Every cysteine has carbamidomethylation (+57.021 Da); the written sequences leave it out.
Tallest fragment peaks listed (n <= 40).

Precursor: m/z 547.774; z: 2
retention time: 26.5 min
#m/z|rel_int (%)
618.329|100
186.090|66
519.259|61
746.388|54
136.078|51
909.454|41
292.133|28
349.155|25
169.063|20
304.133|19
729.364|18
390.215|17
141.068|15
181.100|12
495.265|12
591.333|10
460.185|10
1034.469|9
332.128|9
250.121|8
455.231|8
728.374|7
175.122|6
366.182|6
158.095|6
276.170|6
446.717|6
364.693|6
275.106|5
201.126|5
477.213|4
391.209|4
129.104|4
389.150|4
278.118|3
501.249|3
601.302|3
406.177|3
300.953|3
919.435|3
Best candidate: ANYQVENTR (prob. 99%)
PTMs: none
Formula: C45H71N15O17
Calculated mass: 1093.5152 Da
Intensity explained: 84%
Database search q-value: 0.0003
Measured neutral mass: 1093.533 Da
Residues whose order the peaks leave open: A1-N2
Fragment ions: 136.08 (imm(Y)), 158.10 (a2), 169.06 (b2-NH3), 175.12 (y1), 186.09 (b2), 250.12 (internal NY-CO), 276.17 (y2), 278.12 (internal NY), 292.13 (internal YQ), 332.13 (b3-NH3), 349.16 (b3), 364.69 (y6-H2O^2), 390.22 (y3), 406.18 (internal NYQ), 446.72 (y7-NH3^2), 455.23 (y7^2), 460.19 (b4-NH3), 477.21 (b4), 501.25 (y4-H2O), 519.26 (y4), 601.30 (y5-NH3), 618.33 (y5), 728.37 (y6-H2O), 729.36 (y6-NH3), 746.39 (y6), 909.45 (y7)

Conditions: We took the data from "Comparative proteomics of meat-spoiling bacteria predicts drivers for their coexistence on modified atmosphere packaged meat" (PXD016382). Recorded for this sample: material: bacterial cells; medium: meat simulation medium; time: exponential growth phase. Proteins were subjected to digestion with trypsin. The instrument was Q Exactive HF-X, and the fragmentation method was HCD.